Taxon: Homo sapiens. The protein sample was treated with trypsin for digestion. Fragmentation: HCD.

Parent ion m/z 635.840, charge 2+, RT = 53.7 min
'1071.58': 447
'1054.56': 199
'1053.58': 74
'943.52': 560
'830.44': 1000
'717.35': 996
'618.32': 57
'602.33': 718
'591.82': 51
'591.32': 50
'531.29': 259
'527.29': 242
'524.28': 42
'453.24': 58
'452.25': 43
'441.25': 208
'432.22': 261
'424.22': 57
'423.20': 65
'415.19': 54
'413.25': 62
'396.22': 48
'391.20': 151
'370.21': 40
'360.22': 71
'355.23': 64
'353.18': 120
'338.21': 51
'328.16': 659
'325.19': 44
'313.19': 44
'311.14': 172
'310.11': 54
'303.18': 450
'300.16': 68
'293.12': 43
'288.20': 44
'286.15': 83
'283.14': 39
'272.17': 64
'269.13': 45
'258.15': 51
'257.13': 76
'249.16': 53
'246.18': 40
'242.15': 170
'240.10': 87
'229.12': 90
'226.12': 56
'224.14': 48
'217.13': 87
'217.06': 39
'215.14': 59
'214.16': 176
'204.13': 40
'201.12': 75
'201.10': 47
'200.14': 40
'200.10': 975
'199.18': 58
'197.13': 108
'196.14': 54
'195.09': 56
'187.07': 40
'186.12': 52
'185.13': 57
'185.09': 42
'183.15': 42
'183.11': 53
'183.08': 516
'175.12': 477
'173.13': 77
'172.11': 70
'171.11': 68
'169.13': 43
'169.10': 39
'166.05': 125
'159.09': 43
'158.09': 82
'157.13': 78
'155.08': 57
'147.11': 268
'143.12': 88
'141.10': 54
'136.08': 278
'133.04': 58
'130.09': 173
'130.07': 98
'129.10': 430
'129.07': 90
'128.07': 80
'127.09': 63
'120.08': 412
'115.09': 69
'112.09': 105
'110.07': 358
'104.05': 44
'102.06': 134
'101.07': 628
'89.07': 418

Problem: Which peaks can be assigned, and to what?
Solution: {"y1 +R": 175.12, "y2 +Q": 303.18, "y3 +E": 432.22, "y4 +V": 531.29, "y5 +A": 602.33, "y6 +D": 717.35, "y7 +L": 830.44, "y8 +L": 943.52, "y9 +Q": 1071.58, "b2 +AQ": 200.10, "b3 +Q": 328.16, "b4 +L": 441.25, "y1-17": 158.09, "y2-17": 286.15, "y3-17": 415.19, "y9-18": 1053.58, "y9-17": 1054.56, "y9-18(2+)": 527.29, "y10-18(2+)": 591.32, "y10-17(2+)": 591.82, "b2-17": 183.08, "b3-17": 311.14, "b4-17": 424.22, "a2": 172.11, "int(AV-28)": 143.12, "int(AV)": 171.11, "int(DA)": 187.07, "int(LD-28)": 201.12, "int(QL-28)": 214.16, "int(LD)": 229.12, "int(QL)": 242.15, "int(QQ)": 257.13, "int(QLL)": 355.23, "int(QQL)": 370.21, "imm Q": 101.07, "imm E": 102.06, "imm R-17": 112.09, "b2 iso1": 201.10}

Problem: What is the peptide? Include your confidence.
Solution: AQQLLDAVEQR 99%

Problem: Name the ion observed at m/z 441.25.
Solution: Identity of m/z 441.25: b4 - the first 4 residues (AQQL), charge 1+.

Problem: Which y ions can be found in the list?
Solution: y1, y2, y3, y4, y5, y6, y7, y8 and y9.

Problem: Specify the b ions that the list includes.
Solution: b2, b3 and b4.

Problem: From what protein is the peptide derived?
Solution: Uncharacterized protein C1orf122 (C1orf122, Q6ZSJ8), residues 40 to 50.